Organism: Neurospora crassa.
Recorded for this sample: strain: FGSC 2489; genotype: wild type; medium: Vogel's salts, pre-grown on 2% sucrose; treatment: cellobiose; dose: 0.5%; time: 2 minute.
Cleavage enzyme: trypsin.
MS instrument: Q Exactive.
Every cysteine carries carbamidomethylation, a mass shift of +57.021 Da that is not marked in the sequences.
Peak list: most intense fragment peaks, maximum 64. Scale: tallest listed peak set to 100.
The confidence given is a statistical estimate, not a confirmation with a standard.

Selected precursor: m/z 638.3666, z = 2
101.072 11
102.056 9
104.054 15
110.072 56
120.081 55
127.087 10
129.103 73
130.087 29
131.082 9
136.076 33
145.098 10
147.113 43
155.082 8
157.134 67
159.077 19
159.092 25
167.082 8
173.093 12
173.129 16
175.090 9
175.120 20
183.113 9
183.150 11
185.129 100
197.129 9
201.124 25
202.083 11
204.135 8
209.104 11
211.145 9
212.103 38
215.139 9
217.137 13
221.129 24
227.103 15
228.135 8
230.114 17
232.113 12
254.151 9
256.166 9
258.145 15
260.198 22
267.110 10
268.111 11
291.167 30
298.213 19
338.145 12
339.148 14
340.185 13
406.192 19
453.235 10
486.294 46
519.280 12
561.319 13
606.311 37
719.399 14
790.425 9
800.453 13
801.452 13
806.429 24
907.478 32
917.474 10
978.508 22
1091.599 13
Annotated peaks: y1-H2O 129.103 | y1-NH3 130.087 | y1 147.113 | a2 157.134 | b2 185.129 | int ALA 256.166 | y3 291.167 | b3 298.213 | y4 406.192 | y5 519.280 | y6 606.311 | y7 719.399 | y8 806.429 | y9 907.478 | y10 978.508 | y11 1091.599
Peptide candidates:
#1 IALATSLSLDGSK	high
Formula: C55H98N14O20 | Matched intensity: 41% | Cleavages seen: 10 of 12 | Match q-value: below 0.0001 | Observed mass: 1274.719 Da | Residues whose order the peaks leave open: I1-A2, G11-S12